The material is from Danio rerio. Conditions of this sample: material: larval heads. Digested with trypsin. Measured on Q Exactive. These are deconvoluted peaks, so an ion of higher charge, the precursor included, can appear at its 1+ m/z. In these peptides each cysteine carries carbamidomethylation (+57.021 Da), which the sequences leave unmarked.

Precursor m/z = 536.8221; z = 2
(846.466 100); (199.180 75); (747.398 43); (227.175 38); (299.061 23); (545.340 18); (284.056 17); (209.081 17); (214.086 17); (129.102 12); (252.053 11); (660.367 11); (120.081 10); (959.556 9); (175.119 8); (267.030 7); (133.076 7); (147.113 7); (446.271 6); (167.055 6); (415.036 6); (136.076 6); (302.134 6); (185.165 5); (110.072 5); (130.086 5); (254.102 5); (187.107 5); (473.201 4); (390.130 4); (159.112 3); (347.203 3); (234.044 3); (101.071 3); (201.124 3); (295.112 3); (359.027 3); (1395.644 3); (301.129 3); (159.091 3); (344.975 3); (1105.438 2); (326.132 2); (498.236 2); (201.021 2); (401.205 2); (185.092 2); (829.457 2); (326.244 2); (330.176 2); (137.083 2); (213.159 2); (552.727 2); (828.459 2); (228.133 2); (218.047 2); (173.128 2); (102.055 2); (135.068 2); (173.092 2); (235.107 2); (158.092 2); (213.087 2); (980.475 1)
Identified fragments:
175.119 → y1 +R
347.203 → y3 +TA
446.271 → y4 +V
545.340 → y5 +V
660.367 → y6 +D
747.398 → y7 +S
846.466 → y8 +V
959.556 → y9 +I
227.175 → b2 +II
326.244 → b3 +V
158.092 → y1-NH3
330.176 → y3-NH3
828.459 → y8-H2O
199.180 → a2
159.112 → int VS-CO
173.092 → int TA
173.128 → int VT-CO
185.165 → int IV-CO
187.107 → int VS
201.124 → int VT
213.159 → int IV
302.134 → int VSD
401.205 → int VSDV
Proposed peptides:
1) IIVSDVVTAR (confidence 99%)
Molecular formula: C47H85N13O15; Precursor mass error: +0.8 ppm; Intensity explained: 61%; Bonds covered: 8 of 9; Source protein: Titin isoform X1 (ttn.2, A0AC58GHF7); Location: 17600-17609; Measured neutral mass: 1071.630 Da; Order not fixed by the main ion series: T8-A9